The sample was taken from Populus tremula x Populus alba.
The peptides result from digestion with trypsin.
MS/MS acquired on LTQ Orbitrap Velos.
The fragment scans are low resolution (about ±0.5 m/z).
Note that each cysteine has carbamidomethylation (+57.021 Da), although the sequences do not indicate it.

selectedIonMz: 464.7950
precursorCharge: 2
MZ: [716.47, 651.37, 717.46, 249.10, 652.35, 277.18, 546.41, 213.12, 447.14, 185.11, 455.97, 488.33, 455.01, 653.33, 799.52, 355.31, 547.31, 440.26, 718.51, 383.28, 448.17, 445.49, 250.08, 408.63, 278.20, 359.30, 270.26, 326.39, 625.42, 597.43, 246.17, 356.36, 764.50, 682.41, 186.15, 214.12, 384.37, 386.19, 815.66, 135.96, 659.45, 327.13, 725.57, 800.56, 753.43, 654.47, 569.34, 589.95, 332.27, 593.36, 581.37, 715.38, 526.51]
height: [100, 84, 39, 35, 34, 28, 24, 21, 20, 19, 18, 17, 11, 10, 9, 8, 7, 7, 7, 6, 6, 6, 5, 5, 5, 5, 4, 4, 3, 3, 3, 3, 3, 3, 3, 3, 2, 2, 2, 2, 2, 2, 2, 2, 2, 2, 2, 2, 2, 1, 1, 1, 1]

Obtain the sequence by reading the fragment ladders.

Precursor neutral mass is 927.575 Da (m/z 464.7950, charge state 2+).

In the y series, reading runs from the C-terminus and begins at water plus a proton (19.018):
y? 332.27: +313.25 = a stretch of undetermined residues
y? 445.49: +113.22 = L/I
y? 546.41: +100.92 = T
y? 659.45: +113.04 = L/I
y? 716.47: +57.02 = G
y? 815.66: +99.19 = V
Between the last y ion and the whole peptide (MH+): 112.92 = L/I

b ions: N-terminus first, starting mass one proton (1.007):
b2 213.12: +212.11 = a gap that could be D + P, or L/I + V
b3 270.26: +57.14 = G
b4 383.28: +113.02 = L/I
b6 597.43: +214.15 = a gap that could be D + V, or L/I + T
b7 725.57: +128.14 = K/Q
Whole peptide (MH+, less water) minus the last b ion: 185.00 = a gap that could be A + N, or G + K/Q

What the steps support is LVGLTL(K/Q){185.00}; they leave the rest open. Each L may be isoleucine.

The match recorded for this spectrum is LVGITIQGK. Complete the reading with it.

185.00 Da is GK, whose residues add up to 185.116.
Calculated mass 927.575 Da; observed 927.575 Da.

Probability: 99%
Peak labels:
m/z 716.47: y7
m/z 717.46: y7+i
m/z 546.41: y5
m/z 213.12: b2
m/z 185.11: a2
m/z 455.97: precursor-H2O^2
m/z 355.31: a4
m/z 547.31: y5+i
m/z 383.28: b4
m/z 445.49: y4
m/z 270.26: b3
m/z 597.43: b6
m/z 764.50: b8-H2O
m/z 815.66: y8
m/z 659.45: y6
m/z 725.57: b7
m/z 332.27: y3